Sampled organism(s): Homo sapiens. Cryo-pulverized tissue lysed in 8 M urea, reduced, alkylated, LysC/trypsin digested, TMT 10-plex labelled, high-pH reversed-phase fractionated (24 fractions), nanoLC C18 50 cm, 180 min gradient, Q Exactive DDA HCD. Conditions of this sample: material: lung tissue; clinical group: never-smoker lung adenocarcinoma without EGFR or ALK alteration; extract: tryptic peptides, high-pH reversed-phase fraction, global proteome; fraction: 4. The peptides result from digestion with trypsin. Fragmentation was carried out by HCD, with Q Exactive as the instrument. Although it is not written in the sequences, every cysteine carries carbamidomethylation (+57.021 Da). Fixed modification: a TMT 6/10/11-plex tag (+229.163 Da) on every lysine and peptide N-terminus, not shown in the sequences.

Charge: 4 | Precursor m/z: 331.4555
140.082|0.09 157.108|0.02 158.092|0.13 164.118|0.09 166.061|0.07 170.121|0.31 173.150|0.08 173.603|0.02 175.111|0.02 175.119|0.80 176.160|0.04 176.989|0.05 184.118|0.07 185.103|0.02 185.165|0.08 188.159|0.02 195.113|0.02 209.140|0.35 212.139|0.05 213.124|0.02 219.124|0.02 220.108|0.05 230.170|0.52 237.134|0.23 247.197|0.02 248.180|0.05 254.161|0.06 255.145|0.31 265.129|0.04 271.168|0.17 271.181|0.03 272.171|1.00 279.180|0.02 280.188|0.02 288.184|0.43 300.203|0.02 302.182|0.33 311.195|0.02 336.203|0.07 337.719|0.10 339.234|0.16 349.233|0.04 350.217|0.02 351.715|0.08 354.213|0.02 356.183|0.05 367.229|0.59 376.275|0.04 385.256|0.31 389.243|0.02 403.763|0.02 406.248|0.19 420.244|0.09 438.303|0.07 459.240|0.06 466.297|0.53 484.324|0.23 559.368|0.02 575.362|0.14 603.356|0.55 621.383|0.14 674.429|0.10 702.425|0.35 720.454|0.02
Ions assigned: 175.119 = y1 +R | 272.171 = y2 +P | 385.256 = y3 +L | 484.324 = y4 +V | 621.383 = y5 +H | 311.195 = y5^2 | 720.454 = y6 +V | 367.229 = b1 +H | 184.118 = b1^2 | 466.297 = b2 +V | 603.356 = b3 +H | 302.182 = b3^2 | 702.425 = b4 +V | 351.715 = b4^2 | 420.244 = b5^2 +H | 157.108 = y1-H2O | 158.092 = y1-NH3 | 254.161 = y2-H2O | 255.145 = y2-NH3 | 339.234 = a1 | 438.303 = a2 | 575.362 = a3 | 674.429 = a4 | 209.140 = int(VH-CO) | 237.134 = int(VH) | 336.203 = int(VHV) | 350.217 = int(HVL) | 230.170 = cleaved tag
Possible identities:
* HVHVHVLPR | 0.99
Formula: C58[13C]4H100N19[15N]O12; Precursor mass error: -0.4 ppm; Cleavages seen: 8 of 8; From protein: Bis(5'-adenosyl)-triphosphatase (FHIT, P49789); Location: 94-102; Taxon: Homo sapiens; Observed mass: 1321.793 Da; Residues the ladder does not order: none